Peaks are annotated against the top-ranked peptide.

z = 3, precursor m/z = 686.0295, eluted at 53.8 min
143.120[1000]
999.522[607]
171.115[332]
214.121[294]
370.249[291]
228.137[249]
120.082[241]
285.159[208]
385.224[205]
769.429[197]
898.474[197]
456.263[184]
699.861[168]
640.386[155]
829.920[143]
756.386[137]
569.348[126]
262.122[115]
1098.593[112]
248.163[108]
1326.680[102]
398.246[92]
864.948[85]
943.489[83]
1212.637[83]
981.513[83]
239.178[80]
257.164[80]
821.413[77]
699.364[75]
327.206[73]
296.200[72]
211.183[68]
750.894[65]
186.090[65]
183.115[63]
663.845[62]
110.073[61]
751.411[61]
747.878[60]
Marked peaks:
y2 248.16
y3 385.22
y4 456.26
y5 569.35
y6 640.39
y7 769.43
y8 898.47
y9 999.52
y10 1098.59
y11 1212.64
y12 1326.68
y12++ 663.85
y13++ 699.36
y14++ 756.39
y15++ 829.92
y18++ 943.49
b2 171.12
b3 228.14
b4 285.16
b5 398.25
y9-H2O 981.51
y14-NH3++ 747.88
y15-NH3++ 821.41
a2 143.12
a4 257.16
a5 370.25
internal NA 186.09
internal NV 214.12
internal FN 262.12
immonium H 110.07
immonium F 120.08
Ranked matches:
* GLGGLFNANNVTEEALAHTK, 99%
Chemical formula: C89H142N26O30
Monoisotopic mass: 2055.0385 Da
Precursor error: +13.7 ppm
Bond coverage: 17 of 19
Source protein: Chromosome (Plasmid) partitioning protein ParB / Stage 0 sporulation protein J (C122C_0775, A0A9Q3SXN3)
Organism: Leuconostoc gasicomitatum
Precursor neutral mass: 2055.067 Da
Order taken from the database: G1-L2, T19-K20

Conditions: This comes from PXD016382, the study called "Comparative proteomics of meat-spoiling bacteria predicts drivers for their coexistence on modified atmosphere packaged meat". Conditions of this sample: material: bacterial cells; medium: meat simulation medium; time: exponential growth phase. Digestion: trypsin. Instrument used: Q Exactive HF-X. Fragmentation used: HCD.